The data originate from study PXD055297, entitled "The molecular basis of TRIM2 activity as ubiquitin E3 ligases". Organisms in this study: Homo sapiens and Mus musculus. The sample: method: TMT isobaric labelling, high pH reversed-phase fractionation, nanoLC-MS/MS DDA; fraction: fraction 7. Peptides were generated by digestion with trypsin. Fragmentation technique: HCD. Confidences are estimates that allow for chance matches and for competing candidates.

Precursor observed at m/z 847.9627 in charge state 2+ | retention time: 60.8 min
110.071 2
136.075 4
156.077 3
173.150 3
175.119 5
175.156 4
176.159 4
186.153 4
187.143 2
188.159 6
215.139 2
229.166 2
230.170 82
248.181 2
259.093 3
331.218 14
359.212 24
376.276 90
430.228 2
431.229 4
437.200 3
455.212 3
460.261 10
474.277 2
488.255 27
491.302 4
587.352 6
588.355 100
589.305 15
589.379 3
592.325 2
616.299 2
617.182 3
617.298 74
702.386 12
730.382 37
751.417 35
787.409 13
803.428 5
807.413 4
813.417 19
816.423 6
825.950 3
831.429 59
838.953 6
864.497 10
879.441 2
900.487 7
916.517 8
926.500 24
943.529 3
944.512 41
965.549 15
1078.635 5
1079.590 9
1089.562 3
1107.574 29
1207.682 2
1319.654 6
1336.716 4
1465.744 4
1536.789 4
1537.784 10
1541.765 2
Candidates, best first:
1. [TMT6plex]-EEEITLYPDK[TMT6plex] [0.99]
Modifications: a TMT 6/10/11-plex tag on the N-terminus and a TMT 6/10/11-plex tag on K10
Formula: C71[13C]8H125N13[15N]2O25
Precursor mass error: -4.2 ppm
Intensity explained: 85%
Bonds covered: 9 of 9
Precursor neutral mass: 1693.911 Da
Stretches of unproven order: none
Interpreted peaks: Y immonium = 136.075, int. IT-CO = 187.143, int. IT = 215.139, intact tag = 230.170, int. EE = 259.093, a1 = 331.218, b1 = 359.212, y1 = 376.276, a2 = 460.261, y2-NH3 = 474.277, b2 = 488.255, y2 = 491.302, y3 = 588.355, a3 = 589.305, b3 = 617.298, a4 = 702.386, b4 = 730.382, y4 = 751.417, b5-H2O = 813.417, b5 = 831.429, prec-H2O^2 = 838.953, y5 = 864.497, a6 = 916.517, b6-H2O = 926.500, b6 = 944.512, y6 = 965.549, y7 = 1078.635, b7-H2O = 1089.562, b7 = 1107.574, y8 = 1207.682, b9 = 1319.654, y9 = 1336.716